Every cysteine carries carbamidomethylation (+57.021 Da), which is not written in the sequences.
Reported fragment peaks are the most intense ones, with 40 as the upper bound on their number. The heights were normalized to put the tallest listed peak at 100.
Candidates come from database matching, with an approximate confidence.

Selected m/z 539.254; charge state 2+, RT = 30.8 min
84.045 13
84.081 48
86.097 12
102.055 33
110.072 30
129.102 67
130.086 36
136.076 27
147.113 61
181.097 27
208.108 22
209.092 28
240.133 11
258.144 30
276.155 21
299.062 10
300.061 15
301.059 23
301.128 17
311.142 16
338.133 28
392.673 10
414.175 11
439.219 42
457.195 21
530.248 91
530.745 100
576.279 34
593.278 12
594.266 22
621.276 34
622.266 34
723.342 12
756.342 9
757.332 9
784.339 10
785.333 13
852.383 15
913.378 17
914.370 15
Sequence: QPEFHYEK 99%
Modified residues: none | Molecular formula: C50H68N12O15 | Matched intensity: 86% | Cleavages seen: 6 of 7 | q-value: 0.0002 | Organism: Bacillus atrophaeus | Precursor neutral mass: 1076.493 Da
Fragment annotation:
147.113	y1
276.155	y2
439.219	y3
576.279	y4
723.342	y5
852.383	y6
129.102	y1-H2O
130.086	y1-NH3
258.144	y2-H2O
208.108	b2-H2O
209.092	b2-NH3
338.133	b3-NH3
621.276	b5-H2O
622.266	b5-NH3
311.142	b5-H2O²⁺
784.339	b6-H2O
785.333	b6-NH3
392.673	b6-H2O²⁺
913.378	b7-H2O
914.370	b7-NH3
457.195	b7-H2O²⁺
530.248	prec-H2O²⁺
530.745	prec-NH3²⁺
301.128	int. HY
414.175	int. EFH
84.045	immonium E-H2O
84.081	immonium K-NH3
102.055	immonium E
110.072	immonium H
136.076	immonium Y

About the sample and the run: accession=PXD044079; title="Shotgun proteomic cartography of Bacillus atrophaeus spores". Derived from Bacillus atrophaeus ATCC 9372. Sample conditions: strain: ATCC 9372; material: spores; extract: SDS-PAGE single band, trypsin digest. Enzyme: trypsin. Spectrometer: Q Exactive HF.